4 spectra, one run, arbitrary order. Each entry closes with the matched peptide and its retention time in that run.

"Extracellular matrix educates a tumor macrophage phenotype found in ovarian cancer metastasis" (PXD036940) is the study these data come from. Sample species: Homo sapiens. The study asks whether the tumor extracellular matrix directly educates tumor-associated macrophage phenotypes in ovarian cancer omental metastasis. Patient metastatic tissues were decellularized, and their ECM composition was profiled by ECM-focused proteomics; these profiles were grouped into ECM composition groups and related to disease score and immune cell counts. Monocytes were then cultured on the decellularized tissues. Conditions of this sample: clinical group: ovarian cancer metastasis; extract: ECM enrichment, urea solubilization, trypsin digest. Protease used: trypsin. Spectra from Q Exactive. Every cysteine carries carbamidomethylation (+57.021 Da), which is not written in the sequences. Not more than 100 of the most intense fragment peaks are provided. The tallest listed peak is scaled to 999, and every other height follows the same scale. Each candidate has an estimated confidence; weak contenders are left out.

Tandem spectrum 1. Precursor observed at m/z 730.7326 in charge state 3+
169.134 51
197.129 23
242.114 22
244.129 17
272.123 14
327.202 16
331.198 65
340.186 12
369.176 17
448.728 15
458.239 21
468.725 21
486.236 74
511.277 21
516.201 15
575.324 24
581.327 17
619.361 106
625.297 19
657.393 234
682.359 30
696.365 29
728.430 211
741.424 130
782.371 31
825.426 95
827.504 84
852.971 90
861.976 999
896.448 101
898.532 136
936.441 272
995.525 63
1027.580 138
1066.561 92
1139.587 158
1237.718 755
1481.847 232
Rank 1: DGVPVPGSPFPLEAVAPTKPSK
Probability: 0.99
Assignments:
int(VP-CO)	169.134
int(VP)	197.129
int(PGS)	242.114
a3	244.129
b3	272.123
int(PTK)	327.202
y3	331.198
int(PLE)	340.186
b4	369.176
int(PGSPF)	486.236
int(PLEAVA)	581.327
y12²⁺	619.361
y6	657.393
y7	728.430
y14²⁺	741.424
y8	827.504
y17-H2O²⁺	852.971
y17²⁺	861.976
y9	898.532
y10	1027.580
y12	1237.718
y14	1481.847
Eluted at 90.8 min

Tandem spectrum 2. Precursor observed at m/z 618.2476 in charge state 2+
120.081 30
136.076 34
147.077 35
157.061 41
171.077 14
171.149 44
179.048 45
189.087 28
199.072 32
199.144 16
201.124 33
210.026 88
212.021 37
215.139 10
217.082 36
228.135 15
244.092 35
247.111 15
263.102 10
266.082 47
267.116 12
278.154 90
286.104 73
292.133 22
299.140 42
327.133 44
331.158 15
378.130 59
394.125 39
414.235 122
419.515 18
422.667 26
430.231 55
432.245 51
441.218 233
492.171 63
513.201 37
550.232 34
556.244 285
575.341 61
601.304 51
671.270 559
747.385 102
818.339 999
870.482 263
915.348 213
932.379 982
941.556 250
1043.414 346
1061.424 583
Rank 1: SSENFDDYMK
Probability: 0.99
Assignments:
Imm-F	120.081
Imm-Y	136.076
a2	147.077
b2-H2O	157.061
int(SE-CO)	189.087
int(SE-H2O)	199.072
int(SE)	217.082
int(EN)	244.092
int(FD)	263.102
y2	278.154
b3-H2O	286.104
y5-H2O²⁺	327.133
int(FDD)	378.130
int(DDY)	394.125
y3	441.218
int(NFDD)	492.171
y4	556.244
y5	671.270
y6	818.339
y7-NH3	915.348
y7	932.379
y8-H2O	1043.414
y8	1061.424
Eluted at 58.9 min

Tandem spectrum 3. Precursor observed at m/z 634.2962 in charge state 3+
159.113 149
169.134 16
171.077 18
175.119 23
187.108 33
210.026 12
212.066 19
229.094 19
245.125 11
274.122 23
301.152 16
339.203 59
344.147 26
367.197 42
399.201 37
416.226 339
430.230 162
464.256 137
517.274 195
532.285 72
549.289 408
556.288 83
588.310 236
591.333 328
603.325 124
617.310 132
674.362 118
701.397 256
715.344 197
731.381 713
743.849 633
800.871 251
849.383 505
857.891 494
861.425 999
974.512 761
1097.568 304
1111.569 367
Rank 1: SVNNGGCTHLCLATPGSR
Probability: 0.99
Assignments:
a2	159.113
y1	175.119
b2	187.108
int(NN)	229.094
y2-NH3	245.125
int(LC)	274.122
b3	301.152
y4-NH3	399.201
y4	416.226
y5	517.274
y10²⁺	556.288
y6	588.310
y7	701.397
y13²⁺	715.344
y14²⁺	743.849
y15²⁺	800.871
y16-NH3²⁺	849.383
y16²⁺	857.891
y8	861.425
y9	974.512
y10	1111.569
Eluted at 49.0 min

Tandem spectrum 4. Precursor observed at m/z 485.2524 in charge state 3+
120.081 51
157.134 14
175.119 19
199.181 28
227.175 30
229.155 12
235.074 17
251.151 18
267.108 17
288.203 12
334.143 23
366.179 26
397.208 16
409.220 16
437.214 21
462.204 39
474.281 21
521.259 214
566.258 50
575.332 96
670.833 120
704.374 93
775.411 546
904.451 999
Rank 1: LADLHEAETWIR
Probability: 0.99
Assignments:
a2	157.134
y1	175.119
int(LH)	251.151
int(HE)	267.108
y2	288.203
int(DLH)	366.179
int(ADLH)	437.214
y3	474.281
y8²⁺	521.259
y4	575.332
y11²⁺	670.833
y5	704.374
y6	775.411
y7	904.451
Eluted at 77.5 min